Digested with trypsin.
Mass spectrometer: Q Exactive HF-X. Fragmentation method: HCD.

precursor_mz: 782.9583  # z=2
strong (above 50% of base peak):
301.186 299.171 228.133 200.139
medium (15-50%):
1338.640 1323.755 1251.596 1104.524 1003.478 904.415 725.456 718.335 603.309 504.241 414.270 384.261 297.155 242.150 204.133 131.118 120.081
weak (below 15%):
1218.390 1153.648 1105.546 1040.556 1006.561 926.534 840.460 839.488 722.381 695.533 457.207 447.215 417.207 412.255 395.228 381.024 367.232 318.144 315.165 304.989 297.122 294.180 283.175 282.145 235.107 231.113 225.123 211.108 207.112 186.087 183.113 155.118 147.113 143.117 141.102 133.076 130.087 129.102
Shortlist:
#1 LQGLLNSNPLTLPGK: 99%
Molecular formula: C70H121N19O21
Share of listed intensity explained: 42%
Cleavages seen: 11 of 14
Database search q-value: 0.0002
Order not fixed by the main ion series: L1-Q2, P9-T11
Annotation: 129.102 -> y1-18, 130.087 -> y1-17, 147.113 -> y1, 204.133 -> y2, 225.123 -> b2-17, 242.150 -> b2, 282.145 -> b3-17, 283.175 -> y3-18, 297.155 -> int. LNS-18, 299.171 -> b3, 301.186 -> y3, 315.165 -> int. LNS, 384.261 -> a4, 395.228 -> b4-17, 412.255 -> b4, 414.270 -> y4, 725.456 -> y7, 839.488 -> y8, 840.460 -> b8, 926.534 -> y9, 1040.556 -> y10, 1153.648 -> y11, 1323.755 -> y13